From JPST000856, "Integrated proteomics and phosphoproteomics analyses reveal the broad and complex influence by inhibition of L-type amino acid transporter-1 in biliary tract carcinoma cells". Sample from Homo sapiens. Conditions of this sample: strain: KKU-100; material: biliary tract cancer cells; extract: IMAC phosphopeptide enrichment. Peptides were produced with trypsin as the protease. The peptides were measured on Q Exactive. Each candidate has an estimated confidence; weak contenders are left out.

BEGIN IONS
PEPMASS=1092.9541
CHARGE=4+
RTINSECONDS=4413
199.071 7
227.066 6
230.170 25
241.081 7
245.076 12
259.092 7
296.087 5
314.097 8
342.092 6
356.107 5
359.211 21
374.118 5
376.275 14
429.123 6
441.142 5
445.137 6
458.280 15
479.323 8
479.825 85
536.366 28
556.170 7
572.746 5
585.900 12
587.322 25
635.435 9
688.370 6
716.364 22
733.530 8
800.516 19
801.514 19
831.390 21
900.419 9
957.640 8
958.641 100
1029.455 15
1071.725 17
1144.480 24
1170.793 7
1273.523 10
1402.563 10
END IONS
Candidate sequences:
1. [TMT6plex]-EVEEDS[Phospho]EDEEMS[Phospho]EDEEDDS[Phospho]SGEEVVIPQK[TMT6plex]K[TMT6plex] [35%]
2. [TMT6plex]-EVEEDS[Phospho]EDEEMS[Phospho]EDEEDDSS[Phospho]GEEVVIPQK[TMT6plex]K[TMT6plex] [35%]
3. [TMT6plex]-EVEEDS[Phospho]EDEEMSEDEEDDS[Phospho]S[Phospho]GEEVVIPQK[TMT6plex]K[TMT6plex] [25%]
Source protein: Nucleolin (NCL, P19338); Residues: 23-52; Taxon: Homo sapiens; Measured neutral mass: 4367.787 Da
Fragment ions, assuming the first: internal-ED-H2O (227.066); intact tag (230.170); internal-EE-H2O (241.081); internal-ED (245.076); internal-EE (259.092); internal-EED-H2O (356.107); b1 (359.211); internal-EED (374.118); y1 (376.275); b2 (458.280); y4²⁺ (479.825); y5²⁺ (536.366); y6²⁺ (585.900); b3 (587.322); y7²⁺ (635.435); a4 (688.370); b4 (716.364); y2 (733.530); b5 (831.390); b6-H3PO4 (900.419); y4 (958.641); b7-H3PO4 (1029.455); y5 (1071.725); b8-H3PO4 (1144.480); y6 (1170.793); b9-H3PO4 (1273.523); b10-H3PO4 (1402.563)